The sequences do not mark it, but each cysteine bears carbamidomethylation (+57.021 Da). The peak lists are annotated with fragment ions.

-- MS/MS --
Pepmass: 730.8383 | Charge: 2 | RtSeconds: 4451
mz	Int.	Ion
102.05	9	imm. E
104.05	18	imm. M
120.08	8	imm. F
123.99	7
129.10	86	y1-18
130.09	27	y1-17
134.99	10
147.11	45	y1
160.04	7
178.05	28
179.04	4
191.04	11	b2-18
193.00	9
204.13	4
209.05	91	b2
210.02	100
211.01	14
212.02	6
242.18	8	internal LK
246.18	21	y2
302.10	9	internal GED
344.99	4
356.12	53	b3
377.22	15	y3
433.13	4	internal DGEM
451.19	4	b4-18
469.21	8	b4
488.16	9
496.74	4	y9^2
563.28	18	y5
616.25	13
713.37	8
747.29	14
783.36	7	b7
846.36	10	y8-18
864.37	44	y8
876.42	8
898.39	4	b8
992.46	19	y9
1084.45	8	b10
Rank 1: EGFLKGEDGEMVK with a sodium ion in place of a proton (+21.982 Da) (unlocalised)
How sure: 90%
Protein match: Caspase-14 (CASP14, P31944)

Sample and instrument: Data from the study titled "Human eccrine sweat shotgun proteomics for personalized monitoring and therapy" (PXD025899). Source organism: Homo sapiens. Sample details: run type: pooled QC. For digestion, trypsin was used. Which instrument and fragmentation? Q Exactive Plus and HCD.